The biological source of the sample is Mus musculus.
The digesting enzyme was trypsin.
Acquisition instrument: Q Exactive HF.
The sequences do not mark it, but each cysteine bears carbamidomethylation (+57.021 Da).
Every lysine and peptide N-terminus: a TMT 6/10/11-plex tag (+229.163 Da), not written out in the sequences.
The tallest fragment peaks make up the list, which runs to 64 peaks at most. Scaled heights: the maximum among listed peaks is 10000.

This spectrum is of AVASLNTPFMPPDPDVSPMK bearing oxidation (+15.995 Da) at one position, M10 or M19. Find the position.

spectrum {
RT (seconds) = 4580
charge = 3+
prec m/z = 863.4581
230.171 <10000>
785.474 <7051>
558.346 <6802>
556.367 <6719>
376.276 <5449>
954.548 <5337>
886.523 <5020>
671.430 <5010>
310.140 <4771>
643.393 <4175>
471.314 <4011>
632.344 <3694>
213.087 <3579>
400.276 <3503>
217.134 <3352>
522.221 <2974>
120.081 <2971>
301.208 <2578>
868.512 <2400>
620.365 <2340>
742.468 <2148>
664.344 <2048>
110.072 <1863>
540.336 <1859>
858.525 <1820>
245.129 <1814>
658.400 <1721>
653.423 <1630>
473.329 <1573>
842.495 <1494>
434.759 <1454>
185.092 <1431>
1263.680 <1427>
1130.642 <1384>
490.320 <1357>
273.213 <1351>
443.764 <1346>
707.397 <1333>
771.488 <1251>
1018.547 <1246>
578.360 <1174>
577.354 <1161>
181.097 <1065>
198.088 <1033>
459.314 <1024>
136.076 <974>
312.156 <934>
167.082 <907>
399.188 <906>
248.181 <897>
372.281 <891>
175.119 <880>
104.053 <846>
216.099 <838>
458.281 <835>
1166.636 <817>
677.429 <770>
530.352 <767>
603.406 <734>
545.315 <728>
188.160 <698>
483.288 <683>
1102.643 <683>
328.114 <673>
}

Looking at y_3 at 620.365, y_10++ at 664.344 and y_4 at 707.397, the match is with M19, not with M10. The modification lies on M19, hence AVASLNTPFMPPDPDVSPM(+15.99)K.

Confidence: 98%
Marked peaks: [(104.053, "immonium M"), (120.081, "immonium F"), (167.082, "internal-SP-H2O"), (185.092, "internal-SP"), (198.088, "internal-NT-H2O"), (213.087, "internal-PD"), (216.099, "internal-NT"), (217.134, "internal-PF-CO"), (230.171, "intact tag"), (245.129, "internal-PF"), (273.213, "a_1"), (301.208, "b_1"), (310.140, "internal-PPD"), (312.156, "internal-PDV"), (328.114, "internal-DPD"), (372.281, "a_2"), (376.276, "y_1"), (399.188, "internal-PDVS"), (400.276, "b_2"), (459.314, "y_2-CH4SO"), (471.314, "b_3"), (522.221, "internal-PPDPD"), (530.352, "a_4"), (540.336, "b_4-H2O"), (556.367, "y_3-CH4SO"), (558.346, "b_4"), (620.365, "y_3"), (632.344, "y_10-CH4SO++"), (653.423, "b_5-H2O"), (664.344, "y_10++"), (671.430, "b_5"), (707.397, "y_4"), (742.468, "y_5-CH4SO"), (785.474, "b_6"), (858.525, "a_7"), (868.512, "b_7-H2O"), (886.523, "b_7"), (954.548, "y_7-CH4SO"), (1018.547, "y_7"), (1102.643, "a_9"), (1130.642, "b_9"), (1263.680, "y_10-CH4SO")]